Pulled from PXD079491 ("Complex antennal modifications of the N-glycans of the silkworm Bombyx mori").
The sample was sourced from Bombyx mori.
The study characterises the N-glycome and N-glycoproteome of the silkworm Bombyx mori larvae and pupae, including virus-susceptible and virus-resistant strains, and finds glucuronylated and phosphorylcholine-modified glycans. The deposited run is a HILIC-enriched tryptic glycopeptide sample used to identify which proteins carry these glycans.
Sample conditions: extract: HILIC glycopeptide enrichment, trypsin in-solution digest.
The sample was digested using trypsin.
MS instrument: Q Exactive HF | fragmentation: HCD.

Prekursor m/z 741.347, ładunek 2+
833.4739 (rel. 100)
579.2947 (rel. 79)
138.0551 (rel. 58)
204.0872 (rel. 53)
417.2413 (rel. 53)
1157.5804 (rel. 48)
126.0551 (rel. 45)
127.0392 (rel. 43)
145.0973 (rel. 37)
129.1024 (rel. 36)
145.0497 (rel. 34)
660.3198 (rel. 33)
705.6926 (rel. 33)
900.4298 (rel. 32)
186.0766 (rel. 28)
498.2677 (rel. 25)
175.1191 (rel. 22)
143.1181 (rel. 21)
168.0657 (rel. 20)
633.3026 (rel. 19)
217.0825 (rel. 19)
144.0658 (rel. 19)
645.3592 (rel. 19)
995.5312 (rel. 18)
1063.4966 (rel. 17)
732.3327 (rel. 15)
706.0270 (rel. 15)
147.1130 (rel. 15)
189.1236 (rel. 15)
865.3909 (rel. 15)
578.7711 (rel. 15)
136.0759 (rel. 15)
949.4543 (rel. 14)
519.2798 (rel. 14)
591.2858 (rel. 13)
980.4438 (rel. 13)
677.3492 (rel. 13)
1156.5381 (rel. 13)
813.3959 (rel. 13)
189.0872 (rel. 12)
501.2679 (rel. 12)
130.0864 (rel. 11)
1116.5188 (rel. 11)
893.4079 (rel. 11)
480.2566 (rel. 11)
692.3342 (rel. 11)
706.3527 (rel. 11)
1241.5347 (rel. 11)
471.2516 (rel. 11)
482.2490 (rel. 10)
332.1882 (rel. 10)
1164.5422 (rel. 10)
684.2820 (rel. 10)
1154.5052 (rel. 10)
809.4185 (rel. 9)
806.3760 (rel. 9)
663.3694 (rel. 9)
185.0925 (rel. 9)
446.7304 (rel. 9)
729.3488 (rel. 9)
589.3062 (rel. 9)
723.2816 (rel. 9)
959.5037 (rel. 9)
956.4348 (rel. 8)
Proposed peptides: {"SETTYSSHNATQR": "85%"}
Modifications: none; Elemental formula: C59H92N20O25; Monoisotopic mass: 1480.6542 Da; Cleavages seen: 7 of 12; Neutral mass: 1480.679 Da; Termini: one end was not made by the enzyme; Residues the ladder does not order: S1-E2, S7-H8, N9-Q12
Fragment annotation: y1 at 175.1191 | y5 at 589.3062 | y7 at 813.3959 | y8 at 900.4298 | y9 at 1063.4966 | y10 at 1164.5422 | y11^2 at 633.3026 | b2 at 217.0825 | a2 at 189.0872 | p-18^2 at 732.3327 | imm. Y at 136.0759